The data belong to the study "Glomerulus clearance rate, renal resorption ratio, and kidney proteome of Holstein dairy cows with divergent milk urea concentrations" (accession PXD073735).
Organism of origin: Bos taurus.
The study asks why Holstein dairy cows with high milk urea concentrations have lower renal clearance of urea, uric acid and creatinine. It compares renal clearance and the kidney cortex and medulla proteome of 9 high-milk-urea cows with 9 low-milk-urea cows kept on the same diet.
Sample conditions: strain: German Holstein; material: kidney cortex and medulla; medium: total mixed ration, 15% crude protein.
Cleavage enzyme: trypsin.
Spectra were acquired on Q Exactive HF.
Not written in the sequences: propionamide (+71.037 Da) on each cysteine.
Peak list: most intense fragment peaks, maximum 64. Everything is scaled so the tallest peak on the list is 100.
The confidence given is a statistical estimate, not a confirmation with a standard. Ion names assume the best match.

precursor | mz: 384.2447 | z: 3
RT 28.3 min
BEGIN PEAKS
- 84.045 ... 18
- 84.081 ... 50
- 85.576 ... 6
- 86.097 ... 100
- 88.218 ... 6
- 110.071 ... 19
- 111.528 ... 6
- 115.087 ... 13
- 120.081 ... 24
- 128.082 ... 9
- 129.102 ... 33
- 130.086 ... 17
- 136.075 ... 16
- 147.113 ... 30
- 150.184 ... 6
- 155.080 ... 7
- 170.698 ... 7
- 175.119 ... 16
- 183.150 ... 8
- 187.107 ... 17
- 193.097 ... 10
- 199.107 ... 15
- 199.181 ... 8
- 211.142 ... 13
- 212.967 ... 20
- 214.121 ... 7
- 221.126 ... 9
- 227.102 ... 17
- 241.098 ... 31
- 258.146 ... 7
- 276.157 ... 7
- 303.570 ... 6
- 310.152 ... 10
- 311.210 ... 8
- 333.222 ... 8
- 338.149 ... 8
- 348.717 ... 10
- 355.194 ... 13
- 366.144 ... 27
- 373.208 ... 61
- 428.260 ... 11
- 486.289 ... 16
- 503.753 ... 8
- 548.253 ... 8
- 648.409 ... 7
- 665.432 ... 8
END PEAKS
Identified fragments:
  84.045 E-H2O immonium
  84.081 K-NH3 immonium
  86.097 L/I immonium
  129.102 b2^2
  130.086 y1-NH3
  147.113 y1
  183.150 internal-PL-CO
  187.107 y3^2
  199.107 internal-PT
  211.142 internal-PL
  227.102 internal-PE
  258.146 y2-H2O
  276.157 y2
  333.222 b6^2
  348.717 y6^2
  355.194 y3-H2O
  373.208 y3
  486.289 y4
  648.409 b6-NH3
  665.432 b6
Top candidate: KKPTPLIPEK (prob. 99%)
Elemental formula: C54H95N13O14; Calculated mass: 1149.7121 Da; Error: +0.1 ppm; Share of listed intensity explained: 60%; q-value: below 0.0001; Protein: Cordon-bleu WH2 repeat protein like 1 (COBLL1, A0A3Q1NNE9); Location: 164-173; Taxon: Bos taurus; Neutral mass: 1149.712 Da